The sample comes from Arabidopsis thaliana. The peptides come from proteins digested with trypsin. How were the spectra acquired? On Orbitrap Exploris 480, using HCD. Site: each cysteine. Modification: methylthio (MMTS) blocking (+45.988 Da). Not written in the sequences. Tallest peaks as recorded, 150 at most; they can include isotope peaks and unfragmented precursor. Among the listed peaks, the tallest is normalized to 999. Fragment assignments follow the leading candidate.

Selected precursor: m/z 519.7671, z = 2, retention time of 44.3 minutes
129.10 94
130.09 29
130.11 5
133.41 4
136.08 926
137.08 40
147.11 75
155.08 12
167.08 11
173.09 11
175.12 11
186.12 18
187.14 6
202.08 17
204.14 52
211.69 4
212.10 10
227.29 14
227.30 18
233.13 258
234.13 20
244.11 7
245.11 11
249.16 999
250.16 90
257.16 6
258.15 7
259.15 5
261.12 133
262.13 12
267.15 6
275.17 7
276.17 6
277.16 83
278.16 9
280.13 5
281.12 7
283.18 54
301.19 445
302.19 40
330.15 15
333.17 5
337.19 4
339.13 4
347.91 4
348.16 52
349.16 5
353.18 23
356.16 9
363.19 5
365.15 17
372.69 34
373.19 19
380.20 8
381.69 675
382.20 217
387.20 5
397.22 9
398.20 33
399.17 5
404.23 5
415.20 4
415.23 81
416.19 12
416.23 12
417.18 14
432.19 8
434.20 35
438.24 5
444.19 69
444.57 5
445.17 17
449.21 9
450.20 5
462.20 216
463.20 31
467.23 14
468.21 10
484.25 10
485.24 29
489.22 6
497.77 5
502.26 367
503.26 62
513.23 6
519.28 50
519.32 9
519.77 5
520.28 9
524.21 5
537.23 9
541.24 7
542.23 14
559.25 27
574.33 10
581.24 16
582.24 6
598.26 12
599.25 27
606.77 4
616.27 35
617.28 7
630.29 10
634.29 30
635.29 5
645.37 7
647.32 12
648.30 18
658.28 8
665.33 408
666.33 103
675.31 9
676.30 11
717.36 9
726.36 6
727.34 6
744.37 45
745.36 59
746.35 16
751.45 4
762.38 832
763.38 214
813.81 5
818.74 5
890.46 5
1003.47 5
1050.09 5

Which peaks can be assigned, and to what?
147.11  y1 +K
204.14  y2 +G
301.19  y3 +P
415.23  y4 +N
502.26  y5 +S
665.33  y6 +Y
333.17  y6^2
762.38  y7 +P
381.69  y7^2
438.24  y8^2 +I
277.16  b2 +YI
129.10  y1-18
130.09  y1-17
186.12  y2-18
283.18  y3-18
397.22  y4-18
398.20  y4-17
484.25  y5-18
485.24  y5-17
647.32  y6-18
648.30  y6-17
744.37  y7-18
745.36  y7-17
372.69  y7-18^2
249.16  a2
519.77  prec^2
155.08  PG internal
202.08  SN internal
212.10  NP internal
233.13  PY-28 internal
261.12  PY internal
330.15  PYS-18 internal
348.16  PYS internal
356.16  SNPG internal
365.15  YSN internal
462.20  PYSN internal
559.25  PYSNP internal
616.27  PYSNPG internal
136.08  imm. Y
130.11  y1-18 13C
137.08  imm. Y 13C
234.13  PY-28 internal 13C
250.16  a2 13C
262.13  PY internal 13C
278.16  b2 13C
302.19  y3 13C
349.16  PYS internal 13C
373.19  y7-18^2 13C
382.20  y7^2 13C
416.23  y4 13C
463.20  PYSN internal 13C
503.26  y5 13C
617.28  PYSNPG internal 13C
666.33  y6 13C
746.35  y7-17 13C
763.38  y7 13C

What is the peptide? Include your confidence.
- YIPYSNPGK 99%

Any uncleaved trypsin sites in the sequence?
None.

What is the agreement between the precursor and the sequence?
Taking 519.7664 as the calculated m/z, the error equals +1.4 ppm.